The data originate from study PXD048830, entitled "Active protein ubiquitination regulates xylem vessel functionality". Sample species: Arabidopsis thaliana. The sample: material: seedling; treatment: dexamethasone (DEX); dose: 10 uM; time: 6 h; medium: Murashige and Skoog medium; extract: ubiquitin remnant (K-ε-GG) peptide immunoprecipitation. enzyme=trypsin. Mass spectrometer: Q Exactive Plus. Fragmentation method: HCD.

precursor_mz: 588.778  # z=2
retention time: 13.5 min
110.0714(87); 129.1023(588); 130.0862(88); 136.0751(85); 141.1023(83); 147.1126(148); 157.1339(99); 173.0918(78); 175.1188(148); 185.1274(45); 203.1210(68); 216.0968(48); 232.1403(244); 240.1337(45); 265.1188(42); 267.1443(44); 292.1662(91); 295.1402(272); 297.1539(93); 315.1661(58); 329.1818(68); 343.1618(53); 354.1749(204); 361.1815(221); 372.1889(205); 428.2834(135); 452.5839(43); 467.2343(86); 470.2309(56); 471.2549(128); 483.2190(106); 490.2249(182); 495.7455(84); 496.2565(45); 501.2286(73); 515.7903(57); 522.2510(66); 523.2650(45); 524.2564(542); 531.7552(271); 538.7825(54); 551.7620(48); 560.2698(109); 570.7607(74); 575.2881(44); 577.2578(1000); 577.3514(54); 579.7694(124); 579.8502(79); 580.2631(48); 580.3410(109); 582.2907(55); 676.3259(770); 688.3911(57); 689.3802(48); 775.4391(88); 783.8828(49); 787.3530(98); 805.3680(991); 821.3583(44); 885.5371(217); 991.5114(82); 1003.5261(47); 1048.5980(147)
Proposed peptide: (+42.01)-SK(+114.04)EVSEEGR
Assignment confidence: confident, 99%
Next best: -
Modified residues: acetylation on the N-terminus and a diglycine remnant of ubiquitin on K2
Bond coverage: 8 of 8
Source protein: Probable aquaporin PIP2-8 (PIP2-8, Q9ZVX8)
Organism: Arabidopsis thaliana
Residues the ladder does not order: none
Peaks accounted for:
110.0714(87) = ?; 129.1023(588) = ?; 130.0862(88) = ?; 136.0751(85) = ?; 141.1023(83) = ?; 147.1126(148) = ?; 157.1339(99) = ?; 173.0918(78) = ?; 175.1188(148) = y1; 185.1274(45) = ?; 203.1210(68) = ?; 216.0968(48) = ?; 232.1403(244) = y2; 240.1337(45) = ?; 265.1188(42) = ?; 267.1443(44) = ?; 292.1662(91) = ?; 295.1402(272) = ?; 297.1539(93) = ?; 315.1661(58) = ?; 329.1818(68) = ?; 343.1618(53) = ?; 354.1749(204) = b2-H2O; 361.1815(221) = y3; 372.1889(205) = b2; 428.2834(135) = ?; 452.5839(43) = ?; 467.2343(86) = ?; 470.2309(56) = ?; 471.2549(128) = int. K(+114.04)EV; 483.2190(106) = b3-H2O; 490.2249(182) = y4; 495.7455(84) = ?; 496.2565(45) = ?; 501.2286(73) = b3; 515.7903(57) = ?; 522.2510(66) = ?; 523.2650(45) = ?; 524.2564(542) = y8++; 531.7552(271) = ?; 538.7825(54) = ?; 551.7620(48) = ?; 560.2698(109) = ?; 570.7607(74) = ?; 575.2881(44) = ?; 577.2578(1000) = y5; 577.3514(54) = ?; 579.7694(124) = p-H2O++; 579.8502(79) = ?; 580.2631(48) = p-NH3++; 580.3410(109) = ?; 582.2907(55) = b4-H2O; 676.3259(770) = y6; 688.3911(57) = ?; 689.3802(48) = ?; 775.4391(88) = ?; 783.8828(49) = ?; 787.3530(98) = y7-H2O; 805.3680(991) = y7; 821.3583(44) = ?; 885.5371(217) = ?; 991.5114(82) = ?; 1003.5261(47) = ?; 1048.5980(147) = ?